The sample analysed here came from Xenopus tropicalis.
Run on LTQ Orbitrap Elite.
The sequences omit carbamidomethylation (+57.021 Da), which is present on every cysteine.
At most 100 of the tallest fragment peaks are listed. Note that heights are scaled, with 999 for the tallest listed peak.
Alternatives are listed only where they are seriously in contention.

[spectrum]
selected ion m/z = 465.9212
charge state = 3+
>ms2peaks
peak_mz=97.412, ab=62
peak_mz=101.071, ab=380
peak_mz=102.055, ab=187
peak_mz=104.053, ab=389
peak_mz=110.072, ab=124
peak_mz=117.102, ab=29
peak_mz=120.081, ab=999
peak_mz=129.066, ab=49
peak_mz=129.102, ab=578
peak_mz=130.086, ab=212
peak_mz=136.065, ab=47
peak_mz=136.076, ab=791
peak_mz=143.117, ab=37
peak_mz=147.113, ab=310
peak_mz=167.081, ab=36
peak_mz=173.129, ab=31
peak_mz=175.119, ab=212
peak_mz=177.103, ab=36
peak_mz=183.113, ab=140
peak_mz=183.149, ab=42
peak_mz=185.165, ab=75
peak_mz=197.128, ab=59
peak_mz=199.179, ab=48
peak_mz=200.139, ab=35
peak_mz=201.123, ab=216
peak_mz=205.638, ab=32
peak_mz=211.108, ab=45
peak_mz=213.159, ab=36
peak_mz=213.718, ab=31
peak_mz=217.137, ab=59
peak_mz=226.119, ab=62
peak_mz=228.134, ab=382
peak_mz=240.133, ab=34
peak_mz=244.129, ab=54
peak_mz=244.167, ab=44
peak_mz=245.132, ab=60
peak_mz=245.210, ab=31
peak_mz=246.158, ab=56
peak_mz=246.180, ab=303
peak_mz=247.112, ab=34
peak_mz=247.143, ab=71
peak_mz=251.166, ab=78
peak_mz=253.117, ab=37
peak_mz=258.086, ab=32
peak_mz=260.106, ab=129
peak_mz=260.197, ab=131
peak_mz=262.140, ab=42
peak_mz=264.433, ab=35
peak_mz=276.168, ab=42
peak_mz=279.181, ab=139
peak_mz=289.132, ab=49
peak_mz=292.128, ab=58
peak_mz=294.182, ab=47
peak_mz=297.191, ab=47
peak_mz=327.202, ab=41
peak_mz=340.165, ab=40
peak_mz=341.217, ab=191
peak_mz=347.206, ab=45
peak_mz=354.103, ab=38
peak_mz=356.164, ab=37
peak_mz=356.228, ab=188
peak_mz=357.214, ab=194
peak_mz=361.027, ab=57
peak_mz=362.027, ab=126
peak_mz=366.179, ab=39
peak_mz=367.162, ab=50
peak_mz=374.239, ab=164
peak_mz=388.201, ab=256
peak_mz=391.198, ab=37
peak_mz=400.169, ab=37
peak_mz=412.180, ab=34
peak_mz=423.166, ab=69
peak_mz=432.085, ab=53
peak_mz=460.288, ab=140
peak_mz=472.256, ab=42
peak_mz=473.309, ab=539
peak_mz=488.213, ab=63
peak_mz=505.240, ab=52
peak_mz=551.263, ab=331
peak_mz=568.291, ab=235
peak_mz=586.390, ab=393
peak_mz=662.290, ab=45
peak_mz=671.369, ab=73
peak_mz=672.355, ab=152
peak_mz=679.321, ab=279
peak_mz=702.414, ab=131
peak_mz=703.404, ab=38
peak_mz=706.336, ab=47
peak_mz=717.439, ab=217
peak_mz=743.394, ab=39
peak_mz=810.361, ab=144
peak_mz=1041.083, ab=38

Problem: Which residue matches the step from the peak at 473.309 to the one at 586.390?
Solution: The difference is 113.081, which corresponds to leucine or isoleucine (L/I), residue mass 113.084.

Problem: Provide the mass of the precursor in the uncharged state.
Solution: Using (m/z − 1.00728) × 3, the mass is 1394.742 Da.

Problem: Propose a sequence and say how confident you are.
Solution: KCVYQMLVQVK (99%)

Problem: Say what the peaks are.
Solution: {"136.076": "immonium Y", "129.102": "y1-H2O", "473.309": "y4", "586.390": "y5", "104.053": "immonium M", "101.071": "immonium Q", "551.263": "b4", "147.113": "y1", "246.180": "y2", "679.321": "b5", "388.201": "b3", "717.439": "y6", "130.086": "y1-NH3", "357.214": "y3-NH3", "341.217": "internal LVQ", "356.228": "y3-H2O", "374.239": "y3", "810.361": "b6", "423.166": "internal CVY", "289.132": "b2", "136.065": "b2-H2O 2+", "662.290": "b5-NH3", "472.256": "internal QMLV", "327.202": "internal VQV", "340.165": "b5 2+", "391.198": "internal VYQ"}

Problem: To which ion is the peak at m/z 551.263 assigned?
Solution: The peak at m/z 551.263 is assigned to b4, which represents the first 4 residues (KCVY), charge 1+.

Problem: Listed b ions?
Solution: b2, b3, b4, b5 and b6.

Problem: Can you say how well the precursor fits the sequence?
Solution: The mass error is +0.3 ppm, as the calculated m/z is 465.9211.

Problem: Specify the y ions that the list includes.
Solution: y1, y2, y3, y4, y5 and y6.